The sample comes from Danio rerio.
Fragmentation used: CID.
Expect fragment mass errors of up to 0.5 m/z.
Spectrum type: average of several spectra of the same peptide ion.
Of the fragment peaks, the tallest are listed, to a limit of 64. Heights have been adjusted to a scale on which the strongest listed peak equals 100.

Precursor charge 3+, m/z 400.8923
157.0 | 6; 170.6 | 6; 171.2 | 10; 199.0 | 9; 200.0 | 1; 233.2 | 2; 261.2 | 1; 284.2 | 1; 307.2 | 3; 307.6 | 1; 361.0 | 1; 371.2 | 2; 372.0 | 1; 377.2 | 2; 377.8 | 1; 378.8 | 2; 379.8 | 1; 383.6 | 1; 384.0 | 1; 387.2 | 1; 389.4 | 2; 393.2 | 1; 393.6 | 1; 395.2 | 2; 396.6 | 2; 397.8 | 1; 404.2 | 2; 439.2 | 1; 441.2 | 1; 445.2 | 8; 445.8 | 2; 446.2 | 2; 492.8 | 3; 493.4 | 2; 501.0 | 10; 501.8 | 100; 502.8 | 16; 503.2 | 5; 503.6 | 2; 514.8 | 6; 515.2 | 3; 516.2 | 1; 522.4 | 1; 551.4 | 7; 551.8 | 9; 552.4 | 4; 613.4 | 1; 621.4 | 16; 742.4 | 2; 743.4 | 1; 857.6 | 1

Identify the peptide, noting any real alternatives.
VVIFESELHK (very strong, 99%)

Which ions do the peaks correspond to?
307.2: y5²⁺
742.4: y6
445.2: y7²⁺
501.8: y8²⁺
551.8: y9²⁺
199.0: b2
492.8: y8-H2O²⁺
171.2: a2
395.2: precursor-H2O³⁺
743.4: y6+i